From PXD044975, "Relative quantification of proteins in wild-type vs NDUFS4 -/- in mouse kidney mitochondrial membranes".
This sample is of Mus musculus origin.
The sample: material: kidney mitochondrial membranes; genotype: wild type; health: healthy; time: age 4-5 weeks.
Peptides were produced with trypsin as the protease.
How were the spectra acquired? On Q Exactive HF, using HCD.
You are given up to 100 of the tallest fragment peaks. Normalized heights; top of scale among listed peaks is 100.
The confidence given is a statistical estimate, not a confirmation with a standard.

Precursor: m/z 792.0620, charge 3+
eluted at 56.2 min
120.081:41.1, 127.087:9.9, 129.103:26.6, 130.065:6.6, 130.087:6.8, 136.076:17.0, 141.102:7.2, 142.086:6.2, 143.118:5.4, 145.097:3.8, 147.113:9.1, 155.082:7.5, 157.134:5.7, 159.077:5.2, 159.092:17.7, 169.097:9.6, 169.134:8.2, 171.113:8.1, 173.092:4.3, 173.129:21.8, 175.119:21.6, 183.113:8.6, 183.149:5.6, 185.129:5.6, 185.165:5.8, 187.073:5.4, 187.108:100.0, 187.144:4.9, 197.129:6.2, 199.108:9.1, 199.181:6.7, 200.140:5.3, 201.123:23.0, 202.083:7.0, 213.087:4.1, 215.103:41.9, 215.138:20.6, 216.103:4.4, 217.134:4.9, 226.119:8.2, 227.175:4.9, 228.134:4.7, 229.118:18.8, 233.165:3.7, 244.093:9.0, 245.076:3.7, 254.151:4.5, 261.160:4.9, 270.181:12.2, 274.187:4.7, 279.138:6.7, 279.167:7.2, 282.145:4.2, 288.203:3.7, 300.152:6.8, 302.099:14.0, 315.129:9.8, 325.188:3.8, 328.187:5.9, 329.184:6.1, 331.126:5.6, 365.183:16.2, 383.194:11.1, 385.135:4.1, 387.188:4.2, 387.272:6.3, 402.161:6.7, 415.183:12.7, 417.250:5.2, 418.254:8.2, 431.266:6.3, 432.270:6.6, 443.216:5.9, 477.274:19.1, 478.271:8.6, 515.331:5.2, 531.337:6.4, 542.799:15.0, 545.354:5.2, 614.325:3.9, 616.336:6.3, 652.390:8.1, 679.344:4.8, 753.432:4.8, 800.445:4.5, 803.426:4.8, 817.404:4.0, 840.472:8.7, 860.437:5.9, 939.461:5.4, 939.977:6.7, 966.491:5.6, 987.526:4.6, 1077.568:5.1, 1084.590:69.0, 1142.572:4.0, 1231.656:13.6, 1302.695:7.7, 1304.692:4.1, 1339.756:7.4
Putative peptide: DVLDADLSNEAFPFSTHQLVR [99%]
Calculated mass: 2373.1601 Da | Precursor mass error: +1.7 ppm | Intensity explained: 42% | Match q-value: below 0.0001 | Observed mass: 2373.164 Da | Cleavage: one end was not made by the enzyme | Residues the ladder does not order: D1-V2, A5-E10, P13-F14
Assigned peaks:
175.12 y1 +R
274.19 y2 +V
387.27 y3 +L
515.33 y4 +Q
652.39 y5 +H
753.43 y6 +T
840.47 y7 +S
1084.59 y9 +PF
542.80 y9(2+)
1231.66 y10 +F
616.34 y10(2+)
1302.70 y11 +A
966.49 y17(2+)
215.10 b2 +DV
328.19 b3 +L
443.22 b4 +D
187.11 a2
302.10 int DAD
315.13 int NEA
331.13 int SNE
387.19 int ADLS
402.16 int SNEA
415.18 int LDAD
120.08 immonium F